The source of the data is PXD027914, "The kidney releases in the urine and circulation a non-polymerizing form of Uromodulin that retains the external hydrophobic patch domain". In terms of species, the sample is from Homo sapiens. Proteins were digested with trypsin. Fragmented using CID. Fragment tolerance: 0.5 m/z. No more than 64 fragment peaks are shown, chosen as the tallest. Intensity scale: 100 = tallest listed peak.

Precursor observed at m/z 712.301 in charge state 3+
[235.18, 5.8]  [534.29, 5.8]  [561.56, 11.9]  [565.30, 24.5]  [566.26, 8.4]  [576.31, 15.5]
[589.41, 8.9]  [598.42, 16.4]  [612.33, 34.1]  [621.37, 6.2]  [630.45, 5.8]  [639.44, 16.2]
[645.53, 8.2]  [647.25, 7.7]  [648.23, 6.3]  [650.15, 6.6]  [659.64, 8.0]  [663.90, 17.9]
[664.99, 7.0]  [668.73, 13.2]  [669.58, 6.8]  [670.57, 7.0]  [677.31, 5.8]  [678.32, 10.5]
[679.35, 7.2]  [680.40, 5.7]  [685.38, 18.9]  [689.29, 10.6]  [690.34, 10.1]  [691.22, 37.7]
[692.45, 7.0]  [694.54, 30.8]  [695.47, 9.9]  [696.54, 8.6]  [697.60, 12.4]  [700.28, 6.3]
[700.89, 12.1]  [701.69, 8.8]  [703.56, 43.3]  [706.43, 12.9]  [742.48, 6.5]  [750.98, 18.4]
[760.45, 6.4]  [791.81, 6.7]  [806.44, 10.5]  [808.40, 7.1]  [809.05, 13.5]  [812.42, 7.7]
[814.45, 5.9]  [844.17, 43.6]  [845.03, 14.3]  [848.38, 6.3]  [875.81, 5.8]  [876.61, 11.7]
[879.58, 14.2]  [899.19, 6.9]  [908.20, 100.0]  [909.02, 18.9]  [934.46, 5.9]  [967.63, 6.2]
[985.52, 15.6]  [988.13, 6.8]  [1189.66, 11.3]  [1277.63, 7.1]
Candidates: {"C(+57.02)C(+57.02)GAAN(+0.98)YTDWEKIPSM(+15.99)SK": "90%"}
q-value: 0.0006
Protein match: CD63 antigen (CD63, P08962)
Residues: 145-162
Species: Homo sapiens
Precursor neutral mass: 2133.881 Da
Residues the ladder does not order: Y7-D9, W10-E11, P14-K18
Fragment annotation: 565.30 y5 | 678.32 y6 +I | 806.44 y7 +K | 561.56 y9(2+) +WE | 750.98 y12(2+) +YTD | 808.40 y13(2+) +N(+0.98) | 844.17 y14(2+) +A | 879.58 y15(2+) +A | 908.20 y16(2+) +G | 988.13 y17(2+) +C(+57.02) | 706.43 prec-H2O(3+) | 566.26 y5+i